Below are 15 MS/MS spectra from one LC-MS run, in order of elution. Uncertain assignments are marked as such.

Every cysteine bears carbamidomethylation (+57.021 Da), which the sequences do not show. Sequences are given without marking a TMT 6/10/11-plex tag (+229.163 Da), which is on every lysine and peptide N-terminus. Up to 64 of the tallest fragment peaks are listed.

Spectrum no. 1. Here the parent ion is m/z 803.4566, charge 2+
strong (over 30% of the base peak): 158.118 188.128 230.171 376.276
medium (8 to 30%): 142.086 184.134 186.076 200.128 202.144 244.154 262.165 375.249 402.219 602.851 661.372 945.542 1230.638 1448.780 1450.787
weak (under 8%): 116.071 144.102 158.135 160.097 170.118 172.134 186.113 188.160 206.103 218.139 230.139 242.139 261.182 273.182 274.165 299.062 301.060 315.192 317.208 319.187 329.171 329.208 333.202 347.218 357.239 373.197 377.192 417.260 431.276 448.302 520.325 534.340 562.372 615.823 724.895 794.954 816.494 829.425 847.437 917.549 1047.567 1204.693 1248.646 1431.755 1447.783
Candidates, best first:
* GDKGEP[+15.9949]GDK 0.50
* none of these 0.50
Peak identities: {"376.28": "y1", "661.37": "y4", "847.44": "y6", "1204.69": "y7", "602.85": "y7++", "402.22": "b2", "816.49": "b4", "945.54": "b5", "1230.64": "b8", "615.82": "b8++", "829.43": "y6-H2O", "917.55": "a5", "230.17": "whole tag"}

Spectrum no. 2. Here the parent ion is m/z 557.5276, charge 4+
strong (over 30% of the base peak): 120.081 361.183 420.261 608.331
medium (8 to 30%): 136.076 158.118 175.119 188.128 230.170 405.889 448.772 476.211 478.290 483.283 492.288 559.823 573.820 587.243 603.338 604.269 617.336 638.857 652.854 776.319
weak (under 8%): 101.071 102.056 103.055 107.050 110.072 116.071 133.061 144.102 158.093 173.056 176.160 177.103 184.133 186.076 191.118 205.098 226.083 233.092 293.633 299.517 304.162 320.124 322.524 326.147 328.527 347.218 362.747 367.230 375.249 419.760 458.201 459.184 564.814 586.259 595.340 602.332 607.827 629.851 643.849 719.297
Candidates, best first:
* HKDGSYSAFGDQN[+0.9840]GER 0.99
Elemental formula: C89[13C]8H145N25[15N]2O33
Precursor mass error: +4.7 ppm
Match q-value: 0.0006
Peak identities: {"175.12": "y1", "304.16": "y2", "361.18": "y3", "476.21": "y4", "604.27": "y5", "719.30": "y6", "776.32": "y7", "367.23": "b1", "362.75": "b2++", "420.26": "b3++", "448.77": "b4++", "299.52": "b4+++", "492.29": "b5++", "328.53": "b5+++", "573.82": "b6++", "617.34": "b7++", "652.85": "b8++", "158.09": "y1-NH3", "458.20": "y4-H2O", "459.18": "y4-NH3", "586.26": "y5-H2O", "587.24": "y5-NH3", "293.63": "y5-H2O++", "483.28": "b5-H2O++", "564.81": "b6-H2O++", "608.33": "b7-H2O++", "643.85": "b8-H2O++", "173.06": "int. DG", "177.10": "int. FG-CO", "205.10": "int. FG", "320.12": "int. FGD", "101.07": "imm(Q)", "102.06": "imm(E)", "110.07": "imm(H)", "120.08": "imm(F)", "136.08": "imm(Y)", "230.17": "whole tag"}

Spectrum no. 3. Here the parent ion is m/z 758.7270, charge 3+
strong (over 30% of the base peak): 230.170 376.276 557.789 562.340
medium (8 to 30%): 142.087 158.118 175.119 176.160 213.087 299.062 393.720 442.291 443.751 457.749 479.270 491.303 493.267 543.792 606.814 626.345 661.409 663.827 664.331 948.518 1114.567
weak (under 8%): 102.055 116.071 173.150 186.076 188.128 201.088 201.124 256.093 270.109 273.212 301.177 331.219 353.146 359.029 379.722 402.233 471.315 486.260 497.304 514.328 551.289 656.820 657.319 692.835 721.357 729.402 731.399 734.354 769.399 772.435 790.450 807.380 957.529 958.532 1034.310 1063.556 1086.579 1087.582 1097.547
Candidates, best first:
* QREE[+14.0157]QAEPDGTEVADK 0.80
* QRE[+14.0157]EQAEPDGTEVADK 0.10
Peak identities, assuming the first: {"376.28": "y1", "491.30": "y2", "562.34": "y3", "661.41": "y4", "790.45": "y5", "948.52": "y7", "1063.56": "y8", "514.33": "b2", "393.72": "b4++", "457.75": "b5++", "493.27": "b6++", "1114.57": "b7", "557.79": "b7++", "663.83": "b9++", "807.38": "b12++", "772.44": "y5-H2O", "497.30": "b2-NH3", "626.35": "b3-NH3", "769.40": "b4-NH3", "1097.55": "b7-NH3", "734.35": "b11-NH3++", "1086.58": "a7", "201.09": "int. AE", "213.09": "int. PD", "270.11": "int. PDG", "102.06": "imm(E)", "230.17": "whole tag", "664.33": "b9++ M+1", "1087.58": "a7 M+1"}

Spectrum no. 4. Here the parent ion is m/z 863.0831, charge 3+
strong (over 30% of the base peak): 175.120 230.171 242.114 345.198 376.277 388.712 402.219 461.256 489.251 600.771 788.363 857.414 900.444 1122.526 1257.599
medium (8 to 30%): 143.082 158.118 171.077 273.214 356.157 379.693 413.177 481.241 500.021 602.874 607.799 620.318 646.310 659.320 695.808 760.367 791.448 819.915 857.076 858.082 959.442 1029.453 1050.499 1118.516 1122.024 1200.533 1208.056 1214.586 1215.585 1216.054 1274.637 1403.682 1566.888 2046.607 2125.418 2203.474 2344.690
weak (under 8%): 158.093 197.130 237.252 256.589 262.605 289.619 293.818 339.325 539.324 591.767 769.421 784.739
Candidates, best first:
* DGSP[+15.9949]GEP[+15.9949]GANGLP[+15.9949]GAAGERGPSGFR 0.40
* none of these 0.60
Peak identities: {"175.12": "y1", "620.32": "y6", "388.71": "y7++", "900.44": "y19++", "1122.02": "y24++", "345.20": "b1", "402.22": "b2", "489.25": "b3", "659.32": "b5", "788.36": "b6", "1200.53": "b11", "158.09": "y1-NH3", "1257.60": "y13-NH3", "461.26": "a3", "760.37": "a6", "857.08": "prec-H2O+++", "857.41": "prec-NH3+++", "143.08": "int. AA", "171.08": "int. P[+15.9949]G", "242.11": "int. P[+15.9949]GA", "356.16": "int. P[+15.9949]GAN", "413.18": "int. P[+15.9949]GANG", "230.17": "whole tag", "1122.53": "y24++ M+1"}

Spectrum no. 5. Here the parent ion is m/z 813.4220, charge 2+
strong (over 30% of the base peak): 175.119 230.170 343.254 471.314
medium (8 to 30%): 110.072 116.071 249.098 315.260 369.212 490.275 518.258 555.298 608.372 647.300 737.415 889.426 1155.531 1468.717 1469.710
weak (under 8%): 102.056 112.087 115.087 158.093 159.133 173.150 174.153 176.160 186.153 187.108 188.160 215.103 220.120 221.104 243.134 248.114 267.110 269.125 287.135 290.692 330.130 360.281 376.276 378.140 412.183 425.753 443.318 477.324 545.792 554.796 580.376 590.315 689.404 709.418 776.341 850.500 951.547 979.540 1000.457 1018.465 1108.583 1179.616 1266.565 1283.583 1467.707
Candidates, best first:
* IQHELEEAE[+14.0157]ER 0.40
* LQHELEEAE[+14.0157]ER 0.40
* none of these 0.20
Peak identities, assuming the first: {"175.12": "y1", "518.26": "y4", "647.30": "y5", "776.34": "y6", "889.43": "y7", "1018.47": "y8", "1155.53": "y9", "1283.58": "y10", "343.25": "b1", "471.31": "b2", "608.37": "b3", "737.42": "b4", "850.50": "b5", "425.75": "b5++", "979.54": "b6", "490.28": "b6++", "1108.58": "b7", "554.80": "b7++", "1179.62": "b8", "590.32": "b8++", "158.09": "y1-NH3", "287.14": "y2-NH3", "1000.46": "y8-H2O", "1266.57": "y10-NH3", "545.79": "b7-H2O++", "315.26": "a1", "443.32": "a2", "580.38": "a3", "709.42": "a4", "951.55": "a6", "187.11": "int. AE[+14.0157]-CO", "215.10": "int. AE[+14.0157]", "243.13": "int. EL", "249.10": "int. HE-H2O", "267.11": "int. HE", "330.13": "int. EEA", "102.06": "imm(E)", "110.07": "imm(H)", "112.09": "imm(R-NH3)", "230.17": "whole tag", "555.30": "b7++ M+1"}

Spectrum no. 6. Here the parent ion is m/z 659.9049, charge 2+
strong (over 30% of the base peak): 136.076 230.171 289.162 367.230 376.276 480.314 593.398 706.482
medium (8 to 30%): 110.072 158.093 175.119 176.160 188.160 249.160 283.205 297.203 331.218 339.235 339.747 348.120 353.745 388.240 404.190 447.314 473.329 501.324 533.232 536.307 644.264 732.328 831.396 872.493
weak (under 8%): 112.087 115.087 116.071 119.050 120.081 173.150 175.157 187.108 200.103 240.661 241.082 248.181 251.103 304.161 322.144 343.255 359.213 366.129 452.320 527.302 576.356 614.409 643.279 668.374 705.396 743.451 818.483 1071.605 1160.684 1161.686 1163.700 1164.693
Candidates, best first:
* TGILQ[+0.9840]EAK 0.90
Elemental formula: C53[13C]8H105N11[15N]2O18
Precursor mass error: +3.2 ppm
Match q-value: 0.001
Peak identities: {"376.28": "y1", "447.31": "y2", "576.36": "y3", "705.40": "y4", "818.48": "y5", "331.22": "b1", "388.24": "b2", "501.32": "b3", "614.41": "b4", "743.45": "b5", "872.49": "b6", "473.33": "a3", "230.17": "whole tag"}

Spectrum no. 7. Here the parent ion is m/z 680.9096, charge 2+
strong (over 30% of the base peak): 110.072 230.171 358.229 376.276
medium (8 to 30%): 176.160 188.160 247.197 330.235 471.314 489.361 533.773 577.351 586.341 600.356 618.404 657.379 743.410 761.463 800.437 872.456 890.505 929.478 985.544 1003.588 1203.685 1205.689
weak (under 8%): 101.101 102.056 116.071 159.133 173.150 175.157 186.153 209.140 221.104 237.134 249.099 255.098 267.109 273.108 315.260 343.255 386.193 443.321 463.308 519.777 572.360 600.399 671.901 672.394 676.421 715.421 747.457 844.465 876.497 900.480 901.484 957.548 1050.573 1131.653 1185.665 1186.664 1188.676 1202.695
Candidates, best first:
* QLEE[+14.0157]EIK 0.90
Elemental formula: C55[13C]8H107N11[15N]2O19
Precursor mass error: +2.3 ppm
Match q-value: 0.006
Peak identities: {"376.28": "y1", "489.36": "y2", "618.40": "y3", "761.46": "y4", "890.51": "y5", "1003.59": "y6", "358.23": "b1", "471.31": "b2", "600.36": "b3", "743.41": "b4", "872.46": "b5", "985.54": "b6", "600.40": "y3-H2O", "330.24": "a1", "443.32": "a2", "572.36": "a3", "715.42": "a4", "844.47": "a5", "957.55": "a6", "671.90": "prec-H2O++", "672.39": "prec-NH3++", "255.10": "int. EE[+14.0157]-H2O", "273.11": "int. EE[+14.0157]", "386.19": "int. LEE[+14.0157]", "102.06": "imm(E)", "230.17": "whole tag"}

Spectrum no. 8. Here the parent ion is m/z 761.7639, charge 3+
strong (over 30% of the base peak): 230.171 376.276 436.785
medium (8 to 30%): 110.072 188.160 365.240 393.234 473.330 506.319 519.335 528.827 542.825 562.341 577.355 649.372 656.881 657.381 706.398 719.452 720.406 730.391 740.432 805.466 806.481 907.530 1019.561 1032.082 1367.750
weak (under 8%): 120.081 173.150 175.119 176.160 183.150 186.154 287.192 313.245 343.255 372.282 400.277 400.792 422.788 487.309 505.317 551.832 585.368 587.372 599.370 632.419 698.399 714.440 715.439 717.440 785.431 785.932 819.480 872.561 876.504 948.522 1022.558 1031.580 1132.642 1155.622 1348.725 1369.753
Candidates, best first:
* GLKDM[+15.9949]ELDTSSIE[+14.0157]K 0.85
* none of these 0.15
Elemental formula: C90[13C]12H174N19[15N]3O33S
Precursor mass error: +2.2 ppm
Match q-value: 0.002
Peak identities: {"376.28": "y1", "519.34": "y2", "632.42": "y3", "719.45": "y4", "806.48": "y5", "907.53": "y6", "1022.56": "y7", "287.19": "b1", "400.28": "b2", "872.56": "b4", "436.79": "b4++", "730.39": "b9-H2O++", "372.28": "a2", "740.43": "prec-CH4SO+++", "230.17": "whole tag"}

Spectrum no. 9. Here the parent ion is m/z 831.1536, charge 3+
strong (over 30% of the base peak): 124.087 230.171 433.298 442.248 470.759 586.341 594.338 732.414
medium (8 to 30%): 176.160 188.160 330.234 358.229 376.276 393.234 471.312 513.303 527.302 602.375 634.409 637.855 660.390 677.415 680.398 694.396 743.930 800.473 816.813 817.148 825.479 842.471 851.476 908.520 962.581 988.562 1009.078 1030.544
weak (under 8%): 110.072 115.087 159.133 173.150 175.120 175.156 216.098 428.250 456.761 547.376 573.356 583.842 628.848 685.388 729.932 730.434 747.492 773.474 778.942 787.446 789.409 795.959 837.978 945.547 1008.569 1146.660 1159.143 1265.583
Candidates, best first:
* QLDEKDSLVSQLSR[+0.9840]GK 0.90
Elemental formula: C99[13C]12H190N25[15N]3O35
Precursor mass error: +5.1 ppm
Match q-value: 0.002
Peak identities: {"376.28": "y1", "433.30": "y2", "677.42": "y4", "358.23": "b1", "471.31": "b2", "586.34": "b3", "594.34": "b6++", "637.86": "b7++", "694.40": "b8++", "743.93": "b9++", "787.45": "b10++", "851.48": "b11++", "573.36": "y3-NH3", "660.39": "y4-NH3", "773.47": "y5-NH3", "988.56": "y7-NH3", "628.85": "b7-H2O++", "685.39": "b8-H2O++", "842.47": "b11-H2O++", "330.23": "a1", "825.48": "prec-NH3+++", "216.10": "int. SQ", "428.25": "int. LVSQ", "230.17": "whole tag"}

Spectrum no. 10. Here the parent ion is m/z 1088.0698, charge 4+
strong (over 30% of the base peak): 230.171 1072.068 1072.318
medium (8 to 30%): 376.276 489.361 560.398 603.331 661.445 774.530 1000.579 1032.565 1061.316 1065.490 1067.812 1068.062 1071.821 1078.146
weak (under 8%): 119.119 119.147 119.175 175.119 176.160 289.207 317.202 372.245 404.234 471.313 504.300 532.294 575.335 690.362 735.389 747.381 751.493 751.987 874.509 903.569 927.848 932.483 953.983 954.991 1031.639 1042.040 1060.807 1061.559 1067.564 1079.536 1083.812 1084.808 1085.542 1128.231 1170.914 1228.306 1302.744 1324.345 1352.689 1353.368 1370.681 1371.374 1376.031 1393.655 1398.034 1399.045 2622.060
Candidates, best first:
* SSQASGM[+15.9949]SEQASATCPPRDPEQVAELKQELTALK isolated at M+1 0.75
* SSQASGMSEQASATCP[+15.9949]PRDPEQVAELKQELTALK isolated at M+1 0.05
* SSQASGMSEQASATCPP[+15.9949]RDPEQVAELKQELTALK isolated at M+1 0.05
Peak identities, assuming the first: {"376.28": "y1", "489.36": "y2", "560.40": "y3", "661.45": "y4", "774.53": "y5", "903.57": "y6", "1031.64": "y7", "751.49": "y9++", "1078.15": "y15++", "954.99": "y31++++", "317.20": "b1", "404.23": "b2", "532.29": "b3", "603.33": "b4", "690.36": "b5", "747.38": "b6", "289.21": "a1", "504.30": "a3", "575.34": "a4", "1071.82": "prec-CH4SO++++", "230.17": "whole tag", "1072.07": "prec-CH4SO++++ M+1", "1072.32": "prec-CH4SO++++ M+2"}

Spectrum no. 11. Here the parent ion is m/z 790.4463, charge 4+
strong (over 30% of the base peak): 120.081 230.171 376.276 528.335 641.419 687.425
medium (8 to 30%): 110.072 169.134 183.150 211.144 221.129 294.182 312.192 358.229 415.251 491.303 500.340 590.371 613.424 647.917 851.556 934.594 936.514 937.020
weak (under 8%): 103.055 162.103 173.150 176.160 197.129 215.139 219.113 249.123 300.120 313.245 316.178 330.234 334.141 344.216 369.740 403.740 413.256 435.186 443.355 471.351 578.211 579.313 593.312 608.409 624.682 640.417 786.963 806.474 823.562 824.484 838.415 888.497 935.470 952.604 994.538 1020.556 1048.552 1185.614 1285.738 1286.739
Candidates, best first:
* QGLLPLTFADPSDYN[+0.9840]KIHPVDK isolated at M+2 0.90
Elemental formula: C137[13C]12H233N30[15N]3O41
Peak identities: {"376.28": "y1", "491.30": "y2", "590.37": "y3", "687.43": "y4", "344.22": "y4++", "824.48": "y5", "647.92": "y7++", "786.96": "y9++", "936.51": "y12++", "624.68": "y12+++", "358.23": "b1", "415.25": "b2", "528.34": "b3", "641.42": "b4", "851.56": "b6", "952.60": "b7", "1285.74": "b10", "806.47": "y5-H2O", "403.74": "y5-H2O++", "934.59": "b7-H2O", "330.23": "a1", "500.34": "a3", "613.42": "a4", "823.56": "a6", "169.13": "int. PV-CO", "183.15": "int. LP-CO", "197.13": "int. PV", "211.14": "int. LP", "215.14": "int. LT", "219.11": "int. FA", "221.13": "int. TF-CO", "249.12": "int. TF", "294.18": "int. PLT-H2O", "300.12": "int. DPS", "312.19": "int. PLT", "334.14": "int. FAD", "435.19": "int. TFAD", "443.36": "int. KI-CO", "471.35": "int. KI", "578.21": "int. PSDYN[+0.9840]", "608.41": "int. KIH", "935.47": "int. PSDYN[+0.9840]K", "110.07": "imm(H)", "120.08": "imm(F)", "230.17": "whole tag", "937.02": "y12++ M+1", "1286.74": "b10 M+1"}

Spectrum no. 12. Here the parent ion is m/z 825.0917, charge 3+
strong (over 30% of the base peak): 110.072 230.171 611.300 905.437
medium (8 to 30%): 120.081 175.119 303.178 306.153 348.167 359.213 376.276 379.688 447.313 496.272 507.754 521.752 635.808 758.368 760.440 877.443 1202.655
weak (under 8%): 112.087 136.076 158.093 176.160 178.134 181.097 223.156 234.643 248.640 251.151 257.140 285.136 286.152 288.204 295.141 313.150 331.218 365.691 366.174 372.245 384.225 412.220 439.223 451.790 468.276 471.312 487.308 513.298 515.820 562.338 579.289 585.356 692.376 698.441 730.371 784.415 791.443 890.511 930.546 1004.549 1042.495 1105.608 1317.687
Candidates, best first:
* EHDFFHLDPTNVVLFEQR isolated at M+1 0.99
Elemental formula: C111[13C]4H167N28[15N]O32
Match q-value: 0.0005
Peak identities: {"175.12": "y1", "303.18": "y2", "579.29": "y4", "692.38": "y5", "791.44": "y6", "890.51": "y7", "1004.55": "y8", "1105.61": "y9", "1202.66": "y10", "1317.69": "y11", "784.42": "y13++", "359.21": "b1", "496.27": "b2", "248.64": "b2++", "611.30": "b3", "306.15": "b3++", "758.37": "b4", "379.69": "b4++", "905.44": "b5", "1042.50": "b6", "521.75": "b6++", "635.81": "b8++", "158.09": "y1-NH3", "286.15": "y2-NH3", "331.22": "a1", "468.28": "a2", "730.37": "a4", "877.44": "a5", "223.16": "int. HL-CO", "251.15": "int. HL", "257.14": "int. FH-CO", "285.14": "int. FH", "295.14": "int. PTN-H2O", "313.15": "int. PTN", "412.22": "int. PTNV", "110.07": "imm(H)", "112.09": "imm(R-NH3)", "120.08": "imm(F)", "230.17": "whole tag"}

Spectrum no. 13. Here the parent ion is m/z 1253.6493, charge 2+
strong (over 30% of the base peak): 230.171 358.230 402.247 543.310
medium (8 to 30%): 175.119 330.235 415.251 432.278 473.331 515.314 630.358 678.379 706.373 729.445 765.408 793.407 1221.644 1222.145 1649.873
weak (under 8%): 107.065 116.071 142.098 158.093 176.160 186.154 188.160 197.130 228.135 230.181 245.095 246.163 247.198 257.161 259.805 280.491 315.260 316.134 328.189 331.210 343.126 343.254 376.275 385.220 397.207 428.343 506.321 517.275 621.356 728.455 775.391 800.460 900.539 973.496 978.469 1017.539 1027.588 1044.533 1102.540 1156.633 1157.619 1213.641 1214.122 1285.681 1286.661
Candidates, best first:
* QGQYSPM[+15.9949]AIEEQVAVIDAGVR 0.70
* QGQYSP[+15.9949]MAIEEQVAVIDAGVR 0.05
* none of these 0.25
Peak identities, assuming the first: {"175.12": "y1", "331.21": "y3", "402.25": "y4", "517.28": "y5", "630.36": "y6", "800.46": "y8", "1027.59": "y10", "1156.63": "y11", "1285.68": "y12", "358.23": "b1", "415.25": "b2", "543.31": "b3", "706.37": "b4", "793.41": "b5", "158.09": "y1-NH3", "257.16": "y2-NH3", "385.22": "y4-NH3", "973.50": "y18-H2O++", "775.39": "b5-H2O", "1044.53": "b8-CH4SO", "1157.62": "b9-CH4SO", "1286.66": "b10-CH4SO", "330.24": "a1", "515.31": "a3", "678.38": "a4", "765.41": "a5", "1221.64": "prec-CH4SO++", "228.14": "int. QV", "245.10": "int. PM[+15.9949]", "316.13": "int. PM[+15.9949]A", "328.19": "int. VID", "230.17": "whole tag", "1222.15": "prec-CH4SO++ M+1"}

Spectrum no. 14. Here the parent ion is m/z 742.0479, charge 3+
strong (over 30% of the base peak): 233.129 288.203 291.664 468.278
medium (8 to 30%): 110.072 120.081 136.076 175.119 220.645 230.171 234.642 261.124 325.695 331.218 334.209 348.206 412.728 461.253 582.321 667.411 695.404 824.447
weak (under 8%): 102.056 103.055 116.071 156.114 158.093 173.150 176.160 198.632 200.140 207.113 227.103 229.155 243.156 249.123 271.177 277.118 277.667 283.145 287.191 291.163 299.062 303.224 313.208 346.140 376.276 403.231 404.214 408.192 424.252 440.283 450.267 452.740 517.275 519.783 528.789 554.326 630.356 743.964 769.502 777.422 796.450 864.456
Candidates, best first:
* THNLEPYFESFINN[+0.9840]LR 0.99
Elemental formula: C99[13C]4H151N24[15N]O30
Precursor mass error: +2.5 ppm
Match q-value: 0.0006
Peak identities: {"175.12": "y1", "288.20": "y2", "403.23": "y3", "517.28": "y4", "630.36": "y5", "777.42": "y6", "864.46": "y7", "331.22": "b1", "468.28": "b2", "234.64": "b2++", "582.32": "b3", "291.66": "b3++", "695.40": "b4", "348.21": "b4++", "824.45": "b5", "412.73": "b5++", "461.25": "b6++", "158.09": "y1-NH3", "271.18": "y2-NH3", "450.27": "b2-H2O", "404.21": "b5-NH3++", "452.74": "b6-NH3++", "303.22": "a1", "440.28": "a2", "554.33": "a3", "667.41": "a4", "796.45": "a5", "227.10": "int. EP", "233.13": "int. PY-CO", "249.12": "int. FE-CO", "261.12": "int. PY", "277.12": "int. FE", "408.19": "int. PYF", "102.06": "imm(E)", "110.07": "imm(H)", "120.08": "imm(F)", "136.08": "imm(Y)", "230.17": "whole tag"}

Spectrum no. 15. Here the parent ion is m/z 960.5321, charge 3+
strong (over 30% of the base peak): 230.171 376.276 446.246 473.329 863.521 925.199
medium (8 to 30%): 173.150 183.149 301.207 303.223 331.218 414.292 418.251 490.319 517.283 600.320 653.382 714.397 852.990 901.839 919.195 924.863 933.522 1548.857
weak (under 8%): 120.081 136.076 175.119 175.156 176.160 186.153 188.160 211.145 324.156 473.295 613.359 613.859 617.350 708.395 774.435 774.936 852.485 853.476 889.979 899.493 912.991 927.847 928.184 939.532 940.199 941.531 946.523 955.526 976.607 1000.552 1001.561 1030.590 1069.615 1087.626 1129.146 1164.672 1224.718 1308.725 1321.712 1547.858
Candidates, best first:
* TDAM[+15.9949]R[+0.9840]LLERPPEFTLPLYNK 0.25
* TDAM[+15.9949]RLLER[+0.9840]PPEFTLPLYNK 0.25
* TDAM[+15.9949]RLLERPPEFTLPLYNK isolated at M+1 0.10
* none of these 0.40
Peak identities, assuming the first: {"376.28": "y1", "490.32": "y2", "653.38": "y3", "863.52": "y5", "976.61": "y6", "1224.72": "y8", "1547.86": "y11", "774.44": "y11++", "852.49": "y12++", "331.22": "b1", "446.25": "b2", "517.28": "b3", "473.30": "y2-NH3", "600.32": "b4-CH4SO", "303.22": "a1", "418.25": "a2", "324.16": "int. PPE", "120.08": "imm(F)", "136.08": "imm(Y)", "230.17": "whole tag", "1548.86": "y11 M+1"}

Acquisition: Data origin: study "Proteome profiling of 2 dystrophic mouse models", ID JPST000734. Taxonomy: Mus musculus. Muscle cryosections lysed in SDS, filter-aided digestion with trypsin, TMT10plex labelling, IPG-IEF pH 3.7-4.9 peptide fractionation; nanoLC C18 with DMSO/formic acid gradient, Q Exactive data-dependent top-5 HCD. Experimental condition: strain: C57BL/6 background; material: tibialis anterior muscle; health: mixed: healthy and Duchenne muscular dystrophy models; time: 80 weeks of age; multiplexed genotypes: wild type, mdx, mdx52 (3 mice each); fraction: IEF fraction 54. The protein sample was treated with trypsin for digestion. The mass spectrometer used was Q Exactive, with HCD as the fragmentation method.